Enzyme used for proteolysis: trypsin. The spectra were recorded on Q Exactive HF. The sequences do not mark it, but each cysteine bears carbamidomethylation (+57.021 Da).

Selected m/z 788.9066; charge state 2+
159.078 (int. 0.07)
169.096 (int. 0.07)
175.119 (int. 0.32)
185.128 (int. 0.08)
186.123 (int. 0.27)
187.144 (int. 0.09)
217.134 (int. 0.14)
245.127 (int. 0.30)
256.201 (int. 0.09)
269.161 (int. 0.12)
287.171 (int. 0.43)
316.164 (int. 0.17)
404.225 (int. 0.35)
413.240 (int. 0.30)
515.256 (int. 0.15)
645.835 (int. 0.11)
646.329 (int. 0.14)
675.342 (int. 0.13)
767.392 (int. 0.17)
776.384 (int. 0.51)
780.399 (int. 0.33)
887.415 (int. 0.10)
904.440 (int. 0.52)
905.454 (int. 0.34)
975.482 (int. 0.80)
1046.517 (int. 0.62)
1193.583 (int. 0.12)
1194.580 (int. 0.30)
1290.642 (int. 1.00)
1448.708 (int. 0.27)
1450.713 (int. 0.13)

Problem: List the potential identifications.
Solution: KGTPFAAQTAAESAAR (99%)

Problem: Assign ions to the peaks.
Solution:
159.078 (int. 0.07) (int. GT)
169.096 (int. 0.07) (b2-NH3)
175.119 (int. 0.32) (y1)
185.128 (int. 0.08) (?)
186.123 (int. 0.27) (b2)
187.144 (int. 0.09) (?)
217.134 (int. 0.14) (int. PF-CO)
245.127 (int. 0.30) (int. PF)
256.201 (int. 0.09) (?)
269.161 (int. 0.12) (b3-H2O)
287.171 (int. 0.43) (b3)
316.164 (int. 0.17) (int. PFA)
404.225 (int. 0.35) (y4)
413.240 (int. 0.30) (?)
515.256 (int. 0.15) (y5-H2O)
645.835 (int. 0.11) (?)
646.329 (int. 0.14) (?)
675.342 (int. 0.13) (y7)
767.392 (int. 0.17) (?)
776.384 (int. 0.51) (y8)
780.399 (int. 0.33) (p-NH3^2)
887.415 (int. 0.10) (y9-NH3)
904.440 (int. 0.52) (y9)
905.454 (int. 0.34) (?)
975.482 (int. 0.80) (y10)
1046.517 (int. 0.62) (y11)
1193.583 (int. 0.12) (y12)
1194.580 (int. 0.30) (?)
1290.642 (int. 1.00) (y13)
1448.708 (int. 0.27) (y15)
1450.713 (int. 0.13) (?)

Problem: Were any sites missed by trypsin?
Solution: 1, on the C-terminal side of K1.

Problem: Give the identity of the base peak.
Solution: That peak, m/z 1290.642, is y13: the last 13 residues (PFAAQTAAESAAR), charge 1+.